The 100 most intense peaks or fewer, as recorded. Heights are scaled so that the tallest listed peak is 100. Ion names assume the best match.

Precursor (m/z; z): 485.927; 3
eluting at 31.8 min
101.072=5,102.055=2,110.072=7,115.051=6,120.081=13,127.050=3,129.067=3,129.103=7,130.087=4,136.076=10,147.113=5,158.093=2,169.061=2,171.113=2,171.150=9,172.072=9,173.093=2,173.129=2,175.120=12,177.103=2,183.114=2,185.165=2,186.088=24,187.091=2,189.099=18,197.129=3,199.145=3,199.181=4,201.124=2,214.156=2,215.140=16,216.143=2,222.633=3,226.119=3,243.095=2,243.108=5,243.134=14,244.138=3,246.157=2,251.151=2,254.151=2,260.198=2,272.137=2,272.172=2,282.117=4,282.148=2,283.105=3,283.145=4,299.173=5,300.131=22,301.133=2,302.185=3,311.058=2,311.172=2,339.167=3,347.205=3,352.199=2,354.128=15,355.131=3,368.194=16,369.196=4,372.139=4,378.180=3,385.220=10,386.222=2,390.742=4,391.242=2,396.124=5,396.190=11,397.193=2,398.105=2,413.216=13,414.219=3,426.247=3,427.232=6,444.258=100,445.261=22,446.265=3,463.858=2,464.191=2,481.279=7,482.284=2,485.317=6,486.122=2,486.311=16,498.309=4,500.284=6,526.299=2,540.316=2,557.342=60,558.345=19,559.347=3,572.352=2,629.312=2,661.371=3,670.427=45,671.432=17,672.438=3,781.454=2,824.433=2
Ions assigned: Imm-Q (101.07), Imm-H (110.07), y1-H2O (129.10), y1-NH3 (130.09), Imm-Y (136.08), y1 (147.11), a2 (171.15), b2 (199.15), y3-H2O (385.22), y3-H2O isotope (386.22), y4 (500.28), y11 2+ (629.31)
Proposed sequence: VVLSDAYAHPQQK (fairly confident, 90%)
Molecular formula: C65H102N18O20
Matched intensity: 10%
Cleavages seen: 3 of 12
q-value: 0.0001
From protein: Tumor necrosis factor receptor type 1-associated DEATH domain protein (TRADD, Q15628)
Protein positions: 26-38
Species: Homo sapiens
Measured neutral mass: 1454.759 Da
Another precursor seems to contribute: GGGQIIPTAR (2+, m/z 485.28): b2 (115.05), b3 (172.07), y1 (175.12), y2 (246.16), b4 (300.13), y3 (347.21), b5 (413.22), y4 (444.26), b6 (526.30), y5 (557.34), y6 (670.43)

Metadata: The sample was sourced from Homo sapiens. Sample details: strain: U-2 OS; material: cells. The peptides result from digestion with trypsin. Fragment spectra were generated by HCD and measured on Q Exactive HF.